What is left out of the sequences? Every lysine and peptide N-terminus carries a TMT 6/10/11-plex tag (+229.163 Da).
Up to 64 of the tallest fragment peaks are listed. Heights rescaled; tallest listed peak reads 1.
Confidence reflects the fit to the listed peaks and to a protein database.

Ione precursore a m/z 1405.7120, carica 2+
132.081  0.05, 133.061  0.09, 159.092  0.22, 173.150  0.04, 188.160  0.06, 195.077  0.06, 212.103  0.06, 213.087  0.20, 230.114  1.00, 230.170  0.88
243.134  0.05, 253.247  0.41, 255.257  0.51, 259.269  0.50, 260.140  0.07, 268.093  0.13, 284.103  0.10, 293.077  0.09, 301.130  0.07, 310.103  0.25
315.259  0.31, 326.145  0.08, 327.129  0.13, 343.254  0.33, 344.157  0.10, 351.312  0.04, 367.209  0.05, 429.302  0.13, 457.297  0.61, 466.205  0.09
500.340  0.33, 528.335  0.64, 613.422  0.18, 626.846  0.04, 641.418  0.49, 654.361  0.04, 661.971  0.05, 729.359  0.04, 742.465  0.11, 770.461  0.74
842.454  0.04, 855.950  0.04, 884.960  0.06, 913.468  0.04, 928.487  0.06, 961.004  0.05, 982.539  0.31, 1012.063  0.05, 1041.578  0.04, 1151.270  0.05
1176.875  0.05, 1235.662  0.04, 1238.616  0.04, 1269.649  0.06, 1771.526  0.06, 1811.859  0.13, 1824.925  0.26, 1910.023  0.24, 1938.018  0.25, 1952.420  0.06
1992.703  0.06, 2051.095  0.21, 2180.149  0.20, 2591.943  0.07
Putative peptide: LNALEPDNRIESEGGLIETWNPN (0.99)
Calculated monoisotopic mass: 2809.4085 Da | Precursor error: +0.3 ppm | Bonds covered: 14 of 22 | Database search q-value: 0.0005 | Organism: Pisum sativum | Precursor neutral mass: 2809.409 Da | Cleavage: one end was not made by the enzyme | Order not fixed by the main ion series: P6-D7, N8-E13, T19-W20
Peak annotations: 133.061 = y1, 159.092 = imm W, 212.103 = y2-H2O, 213.087 = y2-NH3, 230.114 = y2, 230.170 = intact tag, 243.134 = internal LE, 301.130 = internal WN, 315.259 = a1, 326.145 = y3-H2O, 327.129 = y3-NH3, 343.254 = b1, 344.157 = y3, 429.302 = a2, 457.297 = b2, 500.340 = a3, 528.335 = b3, 613.422 = a4, 641.418 = b4, 742.465 = a5, 770.461 = b5, 855.950 = b13²⁺, 961.004 = b16-NH3²⁺, 982.539 = b7, 1235.662 = b9-NH3, 1811.859 = y16-NH3, 1824.925 = b15, 1910.023 = a16, 1938.018 = b16, 2051.095 = b17, 2180.149 = b18

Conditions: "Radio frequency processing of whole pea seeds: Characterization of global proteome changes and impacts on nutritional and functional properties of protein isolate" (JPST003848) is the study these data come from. The sample was sourced from Lathyrus oleraceus subsp. oleraceus. Sample conditions: material: seed protein isolate. The protease here was trypsin. Acquisition was done on Q Exactive.